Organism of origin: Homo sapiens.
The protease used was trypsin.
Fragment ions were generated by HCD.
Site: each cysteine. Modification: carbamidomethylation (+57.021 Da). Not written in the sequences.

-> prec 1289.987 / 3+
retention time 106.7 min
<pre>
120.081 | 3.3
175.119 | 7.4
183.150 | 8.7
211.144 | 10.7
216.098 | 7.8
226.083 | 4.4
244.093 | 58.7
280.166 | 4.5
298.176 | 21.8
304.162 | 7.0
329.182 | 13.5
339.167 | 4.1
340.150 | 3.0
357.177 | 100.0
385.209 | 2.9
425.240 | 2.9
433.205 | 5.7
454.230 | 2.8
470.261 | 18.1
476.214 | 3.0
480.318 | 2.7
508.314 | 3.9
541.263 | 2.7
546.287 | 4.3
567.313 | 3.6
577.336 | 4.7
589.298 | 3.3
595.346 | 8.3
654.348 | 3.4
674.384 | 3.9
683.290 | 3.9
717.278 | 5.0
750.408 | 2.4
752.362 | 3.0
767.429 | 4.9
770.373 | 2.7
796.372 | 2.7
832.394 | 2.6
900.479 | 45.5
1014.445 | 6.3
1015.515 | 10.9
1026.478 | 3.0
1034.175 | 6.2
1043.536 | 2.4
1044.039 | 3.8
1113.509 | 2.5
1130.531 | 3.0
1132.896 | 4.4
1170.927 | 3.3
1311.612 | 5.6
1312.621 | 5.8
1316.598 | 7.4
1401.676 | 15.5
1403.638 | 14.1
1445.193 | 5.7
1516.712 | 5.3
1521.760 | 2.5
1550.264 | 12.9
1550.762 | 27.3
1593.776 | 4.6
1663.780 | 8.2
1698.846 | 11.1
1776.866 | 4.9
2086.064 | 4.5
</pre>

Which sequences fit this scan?
- NELLPLSPLSPTM(+15.99)EEEPLVVFLSGEDDPEKIEER: firm, 99%

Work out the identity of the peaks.
  175.119 y1
  304.162 y2
  433.205 y3
  546.287 y4
  674.384 y5
  900.479 y7
  1015.515 y8
  1130.531 y9
  1316.598 y11
  1403.638 y12
  1516.712 y13
  1663.780 y14
  832.394 y14^2+
  244.093 b2
  357.177 b3
  470.261 b4
  567.313 b5
  767.429 b7
  1113.509 y9-NH3
  226.083 b2-H2O
  339.167 b3-H2O
  340.150 b3-NH3
  750.408 b7-NH3
  1521.760 b14-NH3
  216.098 a2
  329.182 a3
  183.150 int(LP-CO)
  211.144 int(LP)
  280.166 int(PLS-H2O)
  298.176 int(PLS)
  385.209 int(SPLS)
  508.314 int(PLSPL)
  595.346 int(PLSPLS)
  120.081 imm F

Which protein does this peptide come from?
TBC1 domain family member 4 (TBC1D4, O60343), residues 800 to 833.

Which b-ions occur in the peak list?
b2, b3, b4, b5 and b7.